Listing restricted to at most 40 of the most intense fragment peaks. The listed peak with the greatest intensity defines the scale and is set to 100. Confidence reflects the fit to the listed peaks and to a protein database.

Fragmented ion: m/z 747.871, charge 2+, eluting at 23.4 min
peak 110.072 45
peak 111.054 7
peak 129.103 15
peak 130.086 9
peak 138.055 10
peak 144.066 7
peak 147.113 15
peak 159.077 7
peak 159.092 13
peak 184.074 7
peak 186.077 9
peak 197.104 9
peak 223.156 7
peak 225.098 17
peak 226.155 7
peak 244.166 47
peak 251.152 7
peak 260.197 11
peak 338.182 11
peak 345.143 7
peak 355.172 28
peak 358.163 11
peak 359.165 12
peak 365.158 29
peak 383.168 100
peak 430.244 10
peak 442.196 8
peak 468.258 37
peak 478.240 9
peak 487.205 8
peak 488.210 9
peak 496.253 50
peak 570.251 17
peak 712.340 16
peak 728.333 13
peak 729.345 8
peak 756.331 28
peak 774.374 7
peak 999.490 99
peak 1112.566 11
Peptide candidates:
1) SASHIPQSEQWPK (99%)
Chemical formula: C66H99N19O21; Calculated monoisotopic mass: 1493.7263 Da; Share of listed intensity explained: 83%; Bond coverage: 7 of 12; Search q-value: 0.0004; Neutral mass: 1493.727 Da; Specificity: one end was not made by the enzyme
Annotated peaks:
110.072: H immonium
129.103: y1-H2O
130.086: y1-NH3
147.113: y1
159.077: b2
159.092: W immonium
197.104: internal SH-CO
223.156: internal HI-CO
225.098: internal SH
226.155: y2-H2O
244.166: y2
251.152: internal HI
338.182: internal SHI
345.143: internal QSE
355.172: a4
365.158: b4-H2O
383.168: b4
430.244: y3
442.196: internal PQSE
468.258: a5
478.240: b5-H2O
496.253: b5
570.251: internal PQSEQ
756.331: internal PQSEQW
774.374: y6
999.490: y8
1112.566: y9

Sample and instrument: Digested with trypsin. Frag. method: HCD.